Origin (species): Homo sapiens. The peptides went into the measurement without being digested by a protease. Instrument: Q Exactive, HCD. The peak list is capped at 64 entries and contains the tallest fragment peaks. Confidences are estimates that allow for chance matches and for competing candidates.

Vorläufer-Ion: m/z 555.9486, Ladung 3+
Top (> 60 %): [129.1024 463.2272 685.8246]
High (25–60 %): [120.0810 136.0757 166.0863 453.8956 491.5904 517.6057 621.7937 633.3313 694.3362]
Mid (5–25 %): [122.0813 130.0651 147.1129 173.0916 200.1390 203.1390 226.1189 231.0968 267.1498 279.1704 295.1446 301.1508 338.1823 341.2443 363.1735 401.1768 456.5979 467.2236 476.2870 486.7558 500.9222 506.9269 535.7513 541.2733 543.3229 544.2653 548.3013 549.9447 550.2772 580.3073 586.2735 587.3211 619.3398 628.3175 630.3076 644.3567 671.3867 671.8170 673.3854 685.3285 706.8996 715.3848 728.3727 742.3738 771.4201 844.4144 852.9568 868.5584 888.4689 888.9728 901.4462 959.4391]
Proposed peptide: DRETRSARDTAQIF
Certainty: 90%
Mods: none
Mass error: +0.6 ppm
Matched intensity: 37%
Backbone bonds with an ion: 7 of 13
Protein's organism: Homo sapiens
Residues the ladder does not order: R2-E3, T4-R8, T10-A11
Labelled peaks: 166.0863 [y1], 279.1704 [y2], 694.3362 [y6], 633.3313 [y11++], 517.6057 [y13+++], 401.1768 [b3], 486.7558 [b8++], 544.2653 [b9++], 630.3076 [b11++], 535.7513 [b9-NH3++], 586.2735 [b10-NH3++], 621.7937 [b11-NH3++], 685.3285 [b12-H2O++], 685.8246 [b12-NH3++], 742.3738 [b13-NH3++], 549.9447 [precursor-H2O+++], 550.2772 [precursor-NH3+++], 301.1508 [internal TAQ], 120.0810 [immonium F]